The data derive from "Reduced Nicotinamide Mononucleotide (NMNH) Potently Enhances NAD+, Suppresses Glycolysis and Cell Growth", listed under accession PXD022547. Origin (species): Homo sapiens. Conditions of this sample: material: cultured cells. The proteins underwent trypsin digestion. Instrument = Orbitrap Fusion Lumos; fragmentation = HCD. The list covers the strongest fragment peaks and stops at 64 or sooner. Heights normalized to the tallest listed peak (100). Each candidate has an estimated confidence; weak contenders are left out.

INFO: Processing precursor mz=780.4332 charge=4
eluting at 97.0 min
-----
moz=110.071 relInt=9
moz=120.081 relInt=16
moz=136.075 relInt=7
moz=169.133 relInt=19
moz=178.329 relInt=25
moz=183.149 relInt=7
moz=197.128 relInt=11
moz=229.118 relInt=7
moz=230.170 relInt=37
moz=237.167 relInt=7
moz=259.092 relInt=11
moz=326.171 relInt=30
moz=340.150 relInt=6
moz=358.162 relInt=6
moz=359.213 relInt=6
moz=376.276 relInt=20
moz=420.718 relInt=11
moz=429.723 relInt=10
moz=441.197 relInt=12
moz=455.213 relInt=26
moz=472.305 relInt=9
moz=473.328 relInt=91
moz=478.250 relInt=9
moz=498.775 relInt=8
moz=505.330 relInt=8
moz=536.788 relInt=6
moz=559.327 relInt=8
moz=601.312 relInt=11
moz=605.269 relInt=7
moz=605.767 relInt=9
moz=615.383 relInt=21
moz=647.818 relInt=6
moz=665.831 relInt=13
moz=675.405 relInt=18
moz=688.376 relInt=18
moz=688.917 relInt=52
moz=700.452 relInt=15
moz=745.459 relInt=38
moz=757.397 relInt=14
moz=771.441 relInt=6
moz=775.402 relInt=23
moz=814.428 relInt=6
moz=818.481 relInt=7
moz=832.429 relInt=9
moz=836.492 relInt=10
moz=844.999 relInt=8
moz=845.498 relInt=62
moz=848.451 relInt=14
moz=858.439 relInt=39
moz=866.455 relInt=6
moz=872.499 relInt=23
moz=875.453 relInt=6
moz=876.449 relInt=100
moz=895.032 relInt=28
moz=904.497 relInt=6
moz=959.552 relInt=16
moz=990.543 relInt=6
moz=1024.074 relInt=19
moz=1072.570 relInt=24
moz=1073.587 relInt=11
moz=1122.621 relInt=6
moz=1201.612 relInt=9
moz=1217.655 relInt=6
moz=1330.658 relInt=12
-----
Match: (+229.16)-EISESTPVEEVEALFK(+229.16)GDNLPK(+229.16)
P(correct): 99%
Mods: a TMT 6/10/11-plex tag on the N-terminus, a TMT 6/10/11-plex tag on K16 and a TMT 6/10/11-plex tag on K22
Elemental formula: C131[13C]12H231N28[15N]3O45
Monoisotopic mass: 3117.7054 Da
Error: -0.5 ppm
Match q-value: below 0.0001
Source protein: La-related protein 4B (LARP4B, Q92615)
Position in protein: 242-263
Taxon: Homo sapiens
Precursor neutral mass: 3117.704 Da
What each peak is:
mz,ion
376.276,y1 +K(+229.16)
473.328,y2 +P
237.167,y2++
700.452,y4 +NL
872.499,y6 +GD
615.383,y7++ +K(+229.16)
688.917,y8++ +F
745.459,y9++ +L
845.498,y11++ +EA
895.032,y12++ +V
959.552,y13++ +E
1024.074,y14++ +E
359.213,b1 +(+229.16)-E
559.327,b3 +IS
688.376,b4 +E
775.402,b5 +S
876.449,b6 +T
1072.570,b8 +PV
1201.612,b9 +E
1330.658,b10 +E
836.492,y11-H2O++
757.397,b5-H2O
858.439,b6-H2O
848.451,a6
169.133,int(PV-CO)
197.128,int(PV)
229.118,int(VE)
259.092,int(EE)
326.171,int(PVE)
340.150,int(VEE-H2O)
358.162,int(VEE)
455.213,int(PVEE)
505.330,int(FK(+229.16))
120.081,Imm-F
230.170,whole tag